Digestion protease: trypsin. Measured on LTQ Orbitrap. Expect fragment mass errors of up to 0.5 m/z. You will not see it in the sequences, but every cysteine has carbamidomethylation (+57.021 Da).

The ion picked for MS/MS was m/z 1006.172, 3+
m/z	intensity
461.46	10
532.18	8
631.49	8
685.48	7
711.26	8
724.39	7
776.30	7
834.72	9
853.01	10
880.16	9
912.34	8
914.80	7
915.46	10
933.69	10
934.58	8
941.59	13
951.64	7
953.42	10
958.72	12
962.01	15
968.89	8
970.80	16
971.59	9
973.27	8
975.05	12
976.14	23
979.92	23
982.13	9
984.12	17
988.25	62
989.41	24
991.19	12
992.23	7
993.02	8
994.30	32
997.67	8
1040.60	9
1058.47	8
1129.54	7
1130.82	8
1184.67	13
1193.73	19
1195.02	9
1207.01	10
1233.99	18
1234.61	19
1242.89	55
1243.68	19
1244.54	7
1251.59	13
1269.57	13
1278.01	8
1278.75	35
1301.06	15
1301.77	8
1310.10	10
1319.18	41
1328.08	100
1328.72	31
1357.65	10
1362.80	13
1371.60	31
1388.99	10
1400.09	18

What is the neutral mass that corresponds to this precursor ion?
3015.494 Da, where the mass equals 3 times (m/z − 1.00728).

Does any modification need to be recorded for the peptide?
Negative.

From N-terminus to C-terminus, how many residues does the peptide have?
29 residues.

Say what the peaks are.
{"461.46": "y(5)", "532.18": "y(6) +A", "631.49": "y(7) +V", "880.16": "y(16)²⁺", "979.92": "y(18)²⁺ +SL", "1195.02": "y(22)²⁺", "1251.59": "y(23)²⁺ +L", "1301.06": "y(24)²⁺ +V", "1357.65": "y(25)²⁺ +I", "1058.47": "b(11)", "1129.54": "b(21)²⁺", "1193.73": "b(22)²⁺ +Q", "1278.75": "b(24)²⁺ +VA", "1328.08": "b(25)²⁺ +V", "1371.60": "b(26)²⁺ +S", "711.26": "b(8)-H2O", "1040.60": "b(11)-H2O", "1184.67": "b(22)-H2O²⁺", "1319.18": "b(25)-H2O²⁺", "1362.80": "b(26)-H2O²⁺", "1242.89": "b(23)²⁺ or y(23)-H2O²⁺"}

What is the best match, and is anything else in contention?
GGSTIVLTDDVSLQNFMTHLQQVAVSGQA (99%)

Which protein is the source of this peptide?
Protein transport protein SEC23 (SEC23, P15303), residues 740 to 768.

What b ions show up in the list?
b11, b21, b22, b24, b25 and b26.

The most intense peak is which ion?
m/z 1328.08 is labelled b(25)²⁺, which refers to the first 25 residues (GGSTIVLTDDVSLQNFMTHLQQVAV), charge 2+.